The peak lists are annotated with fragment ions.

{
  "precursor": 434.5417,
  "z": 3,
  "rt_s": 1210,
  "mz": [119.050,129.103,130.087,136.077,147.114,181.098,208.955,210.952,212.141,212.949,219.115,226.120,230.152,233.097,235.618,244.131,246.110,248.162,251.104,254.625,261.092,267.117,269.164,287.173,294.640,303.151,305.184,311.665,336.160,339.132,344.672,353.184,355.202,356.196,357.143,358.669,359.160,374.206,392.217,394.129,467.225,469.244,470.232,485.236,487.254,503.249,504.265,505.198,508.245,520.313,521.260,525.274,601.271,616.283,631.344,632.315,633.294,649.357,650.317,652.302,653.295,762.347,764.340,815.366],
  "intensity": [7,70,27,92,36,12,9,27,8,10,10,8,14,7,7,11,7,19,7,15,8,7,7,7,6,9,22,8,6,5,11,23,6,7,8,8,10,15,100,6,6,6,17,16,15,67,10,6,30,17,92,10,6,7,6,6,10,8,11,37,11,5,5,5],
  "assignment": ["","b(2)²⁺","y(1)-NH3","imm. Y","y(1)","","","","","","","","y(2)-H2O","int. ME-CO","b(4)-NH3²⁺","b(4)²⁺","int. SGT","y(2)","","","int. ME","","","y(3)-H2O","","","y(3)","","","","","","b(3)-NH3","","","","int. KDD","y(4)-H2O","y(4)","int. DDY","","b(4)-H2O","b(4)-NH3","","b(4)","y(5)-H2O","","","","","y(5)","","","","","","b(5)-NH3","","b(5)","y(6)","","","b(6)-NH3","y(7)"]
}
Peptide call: KKDDYMESGTK, near certain
Theoretical neutral mass: 1300.5969 Da | Error: +4.9 ppm | Matched intensity: 67% | Bonds covered: 8 of 10 | Protein: Leucine-rich repeat transmembrane protein FLRT1 (FLRT1, Q9NZU1) | Taxon: Homo sapiens | Measured neutral mass: 1300.603 Da

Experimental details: Species of origin: Homo sapiens. Proteins were proteolysed with trypsin. Fragmentation used: HCD.